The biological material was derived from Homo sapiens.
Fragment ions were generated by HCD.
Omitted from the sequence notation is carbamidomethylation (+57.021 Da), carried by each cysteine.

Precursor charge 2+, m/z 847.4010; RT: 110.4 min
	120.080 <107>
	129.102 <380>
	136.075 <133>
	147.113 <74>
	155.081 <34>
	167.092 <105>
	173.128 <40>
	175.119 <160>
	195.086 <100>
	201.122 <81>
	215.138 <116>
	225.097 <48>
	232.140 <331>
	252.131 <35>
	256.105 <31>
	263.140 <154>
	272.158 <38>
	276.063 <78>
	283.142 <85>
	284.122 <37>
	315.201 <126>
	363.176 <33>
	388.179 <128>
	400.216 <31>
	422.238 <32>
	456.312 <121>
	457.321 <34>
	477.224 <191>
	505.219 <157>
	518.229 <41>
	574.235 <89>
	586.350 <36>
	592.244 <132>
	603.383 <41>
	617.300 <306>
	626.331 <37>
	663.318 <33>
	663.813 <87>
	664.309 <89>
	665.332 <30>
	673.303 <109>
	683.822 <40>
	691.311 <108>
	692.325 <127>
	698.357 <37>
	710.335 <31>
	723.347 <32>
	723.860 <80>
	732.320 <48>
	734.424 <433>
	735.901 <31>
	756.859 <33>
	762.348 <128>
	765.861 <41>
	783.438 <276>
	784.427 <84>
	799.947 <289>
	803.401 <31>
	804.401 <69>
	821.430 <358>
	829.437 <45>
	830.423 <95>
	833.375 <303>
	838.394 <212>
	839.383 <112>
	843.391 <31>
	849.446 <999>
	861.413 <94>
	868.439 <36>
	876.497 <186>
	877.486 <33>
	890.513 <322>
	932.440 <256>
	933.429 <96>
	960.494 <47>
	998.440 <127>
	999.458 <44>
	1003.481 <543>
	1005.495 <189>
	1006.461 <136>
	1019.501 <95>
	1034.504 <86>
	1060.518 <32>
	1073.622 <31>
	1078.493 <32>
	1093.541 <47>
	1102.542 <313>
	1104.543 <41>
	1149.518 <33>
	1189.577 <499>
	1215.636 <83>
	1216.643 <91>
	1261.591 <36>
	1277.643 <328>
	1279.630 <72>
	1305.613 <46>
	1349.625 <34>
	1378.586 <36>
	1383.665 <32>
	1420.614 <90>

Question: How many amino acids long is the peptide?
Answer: 16 residues in total.

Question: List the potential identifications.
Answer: YFGHSVAVTDVNGDGR - secure, 99%

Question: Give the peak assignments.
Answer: {"y1": 175.12, "y2": 232.14, "y5": 518.23, "y6": 617.30, "y7": 732.32, "y8": 833.38, "y9": 932.44, "y10": 1003.48, "y11": 1102.54, "y12": 1189.58, "y13^2+": 663.81, "y14": 1383.67, "y14^2+": 692.33, "y15^2+": 765.86, "b4": 505.22, "b5": 592.24, "b6": 691.31, "b7": 762.35, "b8": 861.41, "y14-NH3^2+": 683.82, "y15-H2O^2+": 756.86, "b5-H2O": 574.24, "b6-H2O": 673.30, "a2": 283.14, "a4": 477.22, "a6": 663.32, "parent-H2O^2+": 838.39, "int AVT": 272.16, "Imm-F": 120.08, "Imm-Y": 136.08, "y13^2+ iso1": 664.31}

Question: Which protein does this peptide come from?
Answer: Integrin alpha-IIb (ITGA2B, P08514), residues 319 to 334.